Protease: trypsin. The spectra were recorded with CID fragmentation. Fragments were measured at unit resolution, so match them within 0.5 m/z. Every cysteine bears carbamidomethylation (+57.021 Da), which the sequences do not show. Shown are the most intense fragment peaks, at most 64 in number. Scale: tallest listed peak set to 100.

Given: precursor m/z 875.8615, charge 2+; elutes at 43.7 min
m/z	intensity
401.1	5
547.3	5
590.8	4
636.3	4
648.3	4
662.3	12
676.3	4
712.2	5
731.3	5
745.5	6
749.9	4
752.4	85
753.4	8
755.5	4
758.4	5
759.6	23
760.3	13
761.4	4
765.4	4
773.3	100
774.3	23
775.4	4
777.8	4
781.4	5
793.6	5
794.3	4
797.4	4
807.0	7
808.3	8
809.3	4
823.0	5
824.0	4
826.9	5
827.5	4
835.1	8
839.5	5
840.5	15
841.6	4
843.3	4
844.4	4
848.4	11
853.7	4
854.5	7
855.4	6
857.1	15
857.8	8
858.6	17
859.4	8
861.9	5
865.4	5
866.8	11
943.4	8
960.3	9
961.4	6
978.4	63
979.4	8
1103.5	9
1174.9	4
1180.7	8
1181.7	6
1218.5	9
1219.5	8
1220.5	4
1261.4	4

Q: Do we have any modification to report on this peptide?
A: The answer is no.

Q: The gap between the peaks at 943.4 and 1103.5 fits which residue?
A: They sit 160.1 apart, and that matches cysteine (C) with carbamidomethylation (residue mass 160.0).

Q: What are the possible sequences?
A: CSPGMDCAVPEGDSLR - 99%

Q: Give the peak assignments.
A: 773.3 y7, 752.4 y14++, 978.4 b9, 774.3 y7 isotope, 866.8 precursor-H2O++, 960.3 b9-H2O, 1218.5 y11, 1103.5 y10, 808.3 b7, 943.4 y9, 1219.5 y11 isotope, 979.4 b9 isotope, 854.5 y8-H2O, 961.4 b9-H2O isotope, 547.3 y5, 809.3 b7 isotope, 1261.4 b12, 676.3 y6

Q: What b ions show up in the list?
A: b7, b9 and b12.

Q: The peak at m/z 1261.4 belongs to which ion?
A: m/z 1261.4 is labelled b12, which refers to the first 12 residues (CSPGMDCAVPEG), charge 1+.

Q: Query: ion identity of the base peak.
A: The ion observed at m/z 773.3 is y7. It represents the last 7 residues (PEGDSLR), charge 1+.

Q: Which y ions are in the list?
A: y5, y6, y7, y9, y10, y11 and y14.